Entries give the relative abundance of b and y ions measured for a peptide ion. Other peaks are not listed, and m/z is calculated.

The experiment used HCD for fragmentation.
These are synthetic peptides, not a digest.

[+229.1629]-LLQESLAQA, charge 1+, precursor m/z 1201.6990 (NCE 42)
343.254 100 b1
456.338 50 b2
584.397 35 b3
713.440 29 b4
800.472 18 b5
913.556 2 b6
984.593 1 b7

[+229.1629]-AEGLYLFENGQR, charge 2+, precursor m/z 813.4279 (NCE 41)
175.119 82 y1
301.207 47 b1
303.178 8 y2
360.199 17 y3
430.250 45 b2
432.222 1 y7(2+)
474.242 50 y4
487.271 67 b3
600.355 99 b4
603.284 9 y5
750.353 12 y6
763.419 100 b5
863.437 10 y7
876.503 37 b6
1023.571 6 b7
1026.500 9 y8
1139.584 3 y9
1152.614 4 b8
1196.606 16 y10
1266.657 1 b9
1325.648 7 y11

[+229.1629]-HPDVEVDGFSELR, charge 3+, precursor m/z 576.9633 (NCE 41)
175.119 16 y1
184.118 3 b1(2+)
288.203 20 y2
290.158 100 b3(2+)
339.692 11 b4(2+)
367.229 59 b1
404.214 11 b5(2+)
417.246 3 y3
504.278 11 y4
579.309 37 b3
651.346 5 y5
678.377 10 b4
708.367 37 y6
807.420 13 b5
823.394 27 y7
922.463 10 y8
1051.505 4 y9

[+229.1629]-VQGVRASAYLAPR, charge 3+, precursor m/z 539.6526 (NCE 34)
175.119 34 y1
272.172 18 y2
310.182 3 y5(2+)
329.239 14 b1
343.209 18 y3
385.248 38 b5(2+)
420.766 4 b6(2+)
456.293 28 y4
457.297 16 b2
464.282 6 b7(2+)
499.801 16 b8(2+)
502.785 3 y9(2+)
514.319 27 b3
552.320 3 y10(2+)
580.830 13 y11(2+)
581.333 71 b9(2+)
613.387 17 b4
619.356 27 y5
637.875 72 b10(2+)
644.860 27 y12(2+)
673.393 100 b11(2+)
690.393 17 y6
721.919 11 b12(2+)
777.425 18 y7
848.462 24 y8
998.594 2 b8
1161.658 3 b9